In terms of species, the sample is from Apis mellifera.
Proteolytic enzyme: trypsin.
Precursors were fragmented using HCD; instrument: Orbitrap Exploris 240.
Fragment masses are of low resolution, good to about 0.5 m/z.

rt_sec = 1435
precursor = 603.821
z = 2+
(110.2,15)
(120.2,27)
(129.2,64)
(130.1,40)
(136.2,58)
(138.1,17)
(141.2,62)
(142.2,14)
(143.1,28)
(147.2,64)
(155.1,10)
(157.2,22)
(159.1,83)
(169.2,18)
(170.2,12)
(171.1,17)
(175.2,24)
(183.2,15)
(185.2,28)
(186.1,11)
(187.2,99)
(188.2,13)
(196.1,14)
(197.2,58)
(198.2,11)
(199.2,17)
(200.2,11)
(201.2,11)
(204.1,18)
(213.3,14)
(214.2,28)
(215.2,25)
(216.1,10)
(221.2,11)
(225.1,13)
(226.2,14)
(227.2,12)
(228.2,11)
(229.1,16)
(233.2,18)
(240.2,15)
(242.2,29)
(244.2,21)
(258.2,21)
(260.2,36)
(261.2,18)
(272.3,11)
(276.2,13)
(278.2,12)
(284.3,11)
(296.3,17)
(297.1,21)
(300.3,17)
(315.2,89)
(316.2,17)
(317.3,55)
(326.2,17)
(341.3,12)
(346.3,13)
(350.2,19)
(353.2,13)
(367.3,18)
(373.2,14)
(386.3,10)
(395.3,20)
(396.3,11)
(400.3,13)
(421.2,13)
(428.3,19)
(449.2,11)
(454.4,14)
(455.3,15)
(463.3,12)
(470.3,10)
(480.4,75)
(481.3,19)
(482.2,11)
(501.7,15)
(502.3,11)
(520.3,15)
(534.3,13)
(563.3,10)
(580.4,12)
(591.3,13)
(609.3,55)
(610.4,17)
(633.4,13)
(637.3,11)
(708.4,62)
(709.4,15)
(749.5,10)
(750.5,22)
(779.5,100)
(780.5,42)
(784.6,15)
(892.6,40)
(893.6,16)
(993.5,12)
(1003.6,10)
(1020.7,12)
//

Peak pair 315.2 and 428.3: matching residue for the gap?
The gap is 113.1, which matches leucine or isoleucine (L/I), residue mass 113.1.

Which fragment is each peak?
129.2 -> y1-H2O+, 136.2 -> Imm-Y, 147.2 -> y1+, 159.1 -> a2+, 169.2 -> b2-H2O+, 187.2 -> b2+, 242.2 -> y2-H2O+, 260.2 -> y2+, 297.1 -> b3-H2O+, 300.3 -> y3-NH3+, 315.2 -> b3+, 317.3 -> y3+, 400.3 -> a4+, 428.3 -> b4+, 463.3 -> y4-NH3+, 480.4 -> y4+, 580.4 -> b6-H2O+, 591.3 -> y5-H2O+, 609.3 -> y5+, 610.4 -> y5+ 13C, 708.4 -> y6+, 709.4 -> y6+ 13C, 779.5 -> y7+, 780.5 -> y7+ 13C, 892.6 -> y8+, 893.6 -> y8+ 13C, 1003.6 -> y9-NH3+, 1020.7 -> y9+

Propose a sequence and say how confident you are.
GEQLAVEYGIK
Assignment confidence: confident

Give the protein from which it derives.
Ras-related protein Rab-8A isoform X1 (LOC100576085, A0A7M7SQB9), residues 136 to 146.

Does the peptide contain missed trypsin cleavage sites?
It has none.

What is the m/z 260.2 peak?
The peak at m/z 260.2 is y2+: the last 2 residues (IK), charge 1+.